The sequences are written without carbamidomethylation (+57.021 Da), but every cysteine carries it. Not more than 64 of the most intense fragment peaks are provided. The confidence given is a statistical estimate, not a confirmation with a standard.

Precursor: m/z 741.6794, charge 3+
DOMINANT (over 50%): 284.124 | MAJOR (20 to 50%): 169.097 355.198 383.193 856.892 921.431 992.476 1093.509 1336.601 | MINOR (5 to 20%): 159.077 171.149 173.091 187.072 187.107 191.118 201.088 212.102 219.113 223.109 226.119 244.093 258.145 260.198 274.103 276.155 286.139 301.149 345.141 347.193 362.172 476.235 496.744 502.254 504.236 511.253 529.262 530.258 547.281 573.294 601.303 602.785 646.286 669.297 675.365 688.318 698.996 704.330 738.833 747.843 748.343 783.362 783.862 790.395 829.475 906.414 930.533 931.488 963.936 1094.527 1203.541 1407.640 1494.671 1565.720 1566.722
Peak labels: 276.155 is y2 +EK, 347.193 is y3 +A, 476.235 is y4 +E, 547.281 is y5 +A, 675.365 is y6 +K, 790.395 is y7 +D, 921.431 is y8 +M, 992.476 is y9 +A, 496.744 is y9++, 1093.509 is y10 +T, 1336.601 is y12 +DQ, 1407.640 is y13 +A, 704.330 is y13++, 1494.671 is y14 +S, 747.843 is y14++, 1565.720 is y15 +A, 783.362 is y15++, 856.892 is y16++ +F, 906.414 is y17++ +V, 963.936 is y18++ +D, 698.996 is y20+++ +PA, 226.119 is b3 +GAP, 511.253 is b6 +ADV, 258.145 is y2-H2O, 529.262 is y5-H2O, 602.785 is y11-NH3++, 738.833 is y14-H2O++, 159.077 is internal AS, 169.097 is internal AP, 173.091 is internal TA, 187.072 is internal AD, 191.118 is internal FA-CO, 201.088 is internal AE, 219.113 is internal FA, 244.093 is internal DQ, 274.103 is internal SAD, 284.124 is internal PAD, 286.139 is internal ADV, 301.149 is internal QTA, 345.141 is internal DQT, 362.172 is internal DVF, 383.193 is internal PADV, 530.258 is internal PADVF, 748.343 is y14++ M+1, 783.862 is y15++ M+1, 1566.722 is y15 M+1
Interpretation: GAPADVFASADQTAMDKAEAEK (confident)
Precursor mass error: +0.1 ppm
Bonds covered: 18 of 21
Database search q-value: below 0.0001
Protein: Molybdate transporter subunit periplasmic-binding component of ABC superfamily (modA, Q1LQW9)
Protein positions: 78-99
Taxon: Cupriavidus metallidurans
Observed mass: 2222.016 Da
Residues whose order the peaks leave open: G1-A2, D11-Q12, E21-K22

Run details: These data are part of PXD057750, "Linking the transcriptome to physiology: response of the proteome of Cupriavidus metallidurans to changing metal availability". The sample was prepared from Cupriavidus metallidurans CH34. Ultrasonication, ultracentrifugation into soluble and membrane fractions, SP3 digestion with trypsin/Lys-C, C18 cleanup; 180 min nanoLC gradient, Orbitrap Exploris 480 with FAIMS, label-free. Sample conditions: medium: Tris-buffered mineral salt medium with sodium gluconate. Protease: trypsin. Instrument = Orbitrap Exploris 480; fragmentation = HCD.